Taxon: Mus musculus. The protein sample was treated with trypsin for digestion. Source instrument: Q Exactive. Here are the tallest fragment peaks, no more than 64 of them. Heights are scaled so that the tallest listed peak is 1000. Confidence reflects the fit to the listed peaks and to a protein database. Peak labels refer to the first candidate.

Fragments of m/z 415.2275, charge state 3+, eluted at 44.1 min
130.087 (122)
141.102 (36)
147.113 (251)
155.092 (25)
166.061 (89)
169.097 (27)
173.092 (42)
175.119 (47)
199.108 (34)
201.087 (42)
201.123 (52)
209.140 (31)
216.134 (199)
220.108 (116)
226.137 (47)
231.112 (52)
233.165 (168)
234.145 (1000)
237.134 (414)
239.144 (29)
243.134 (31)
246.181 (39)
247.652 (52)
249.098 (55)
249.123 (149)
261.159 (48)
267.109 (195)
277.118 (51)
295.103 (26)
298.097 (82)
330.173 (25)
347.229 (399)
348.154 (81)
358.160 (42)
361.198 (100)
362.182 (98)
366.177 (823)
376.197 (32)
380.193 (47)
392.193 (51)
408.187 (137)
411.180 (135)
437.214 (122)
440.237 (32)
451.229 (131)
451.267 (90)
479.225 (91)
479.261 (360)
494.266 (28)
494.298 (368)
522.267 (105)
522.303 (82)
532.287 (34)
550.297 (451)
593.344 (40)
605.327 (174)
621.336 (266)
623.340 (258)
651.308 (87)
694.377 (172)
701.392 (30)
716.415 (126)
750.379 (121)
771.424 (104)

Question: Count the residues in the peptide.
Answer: 11 residues.

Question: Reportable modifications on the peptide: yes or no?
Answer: No, none to report.

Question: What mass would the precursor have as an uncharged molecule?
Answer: It comes to 1242.661 Da, via (m/z − 1.00728) × 3.

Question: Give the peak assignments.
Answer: 147.113: y1 +K; 234.145: y2 +S; 347.229: y3 +I; 494.298: y4 +F; 247.652: y4 2+; 623.340: y5 +E; 694.377: y6 +A; 237.134: b2 +VH; 366.177: b3 +E; 479.261: b4 +L; 550.297: b5 +A; 621.336: b6 +A; 750.379: b7 +E; 130.087: y1-NH3; 216.134: y2-H2O; 605.327: y5-H2O; 532.287: b5-H2O; 209.140: a2; 451.267: a4; 522.303: a5; 593.344: a6; 173.092: int. AE-CO; 201.087: int. AE; 201.123: int. IS; 233.165: int. FI-CO; 243.134: int. EL; 249.098: int. HE-H2O; 249.123: int. EF-CO; 261.159: int. FI; 267.109: int. HE; 277.118: int. EF; 348.154: int. AEF; 362.182: int. HEL-H2O; 380.193: int. HEL; 451.229: int. HELA

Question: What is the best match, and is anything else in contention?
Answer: VHELAAEFISK
Confidence: 0.99
Not ruled out: none in contention

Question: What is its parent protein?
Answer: Titin (Ttn, A2ASS6), residues 14336 to 14346.

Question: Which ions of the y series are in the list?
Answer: y1, y2, y3, y4, y5 and y6.

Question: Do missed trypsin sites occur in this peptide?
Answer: None.